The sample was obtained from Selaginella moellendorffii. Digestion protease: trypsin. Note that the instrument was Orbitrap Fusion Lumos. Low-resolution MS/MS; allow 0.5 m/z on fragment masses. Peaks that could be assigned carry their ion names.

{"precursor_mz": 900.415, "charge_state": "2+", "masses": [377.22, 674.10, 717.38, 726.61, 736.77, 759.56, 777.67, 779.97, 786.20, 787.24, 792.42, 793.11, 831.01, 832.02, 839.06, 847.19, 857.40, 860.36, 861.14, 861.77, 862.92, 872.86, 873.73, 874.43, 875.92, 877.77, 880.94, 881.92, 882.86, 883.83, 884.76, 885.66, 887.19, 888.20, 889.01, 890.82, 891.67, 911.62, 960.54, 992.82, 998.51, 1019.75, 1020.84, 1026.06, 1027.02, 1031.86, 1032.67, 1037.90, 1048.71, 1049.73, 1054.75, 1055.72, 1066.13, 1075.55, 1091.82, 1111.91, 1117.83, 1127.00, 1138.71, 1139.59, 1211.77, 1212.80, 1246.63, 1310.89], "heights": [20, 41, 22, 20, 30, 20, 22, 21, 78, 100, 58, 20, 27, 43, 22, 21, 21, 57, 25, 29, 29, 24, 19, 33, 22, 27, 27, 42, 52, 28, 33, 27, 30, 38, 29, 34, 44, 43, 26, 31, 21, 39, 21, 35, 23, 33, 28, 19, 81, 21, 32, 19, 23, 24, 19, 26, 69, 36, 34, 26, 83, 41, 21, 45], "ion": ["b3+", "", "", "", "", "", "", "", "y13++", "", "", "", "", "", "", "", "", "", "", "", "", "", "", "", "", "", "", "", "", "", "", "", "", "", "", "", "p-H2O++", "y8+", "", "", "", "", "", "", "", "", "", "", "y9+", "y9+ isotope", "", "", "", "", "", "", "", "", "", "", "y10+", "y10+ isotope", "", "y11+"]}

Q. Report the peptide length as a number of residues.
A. It contains 15 residues.

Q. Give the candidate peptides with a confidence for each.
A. {"NDFIVYHNFGEMSAR": "99%"}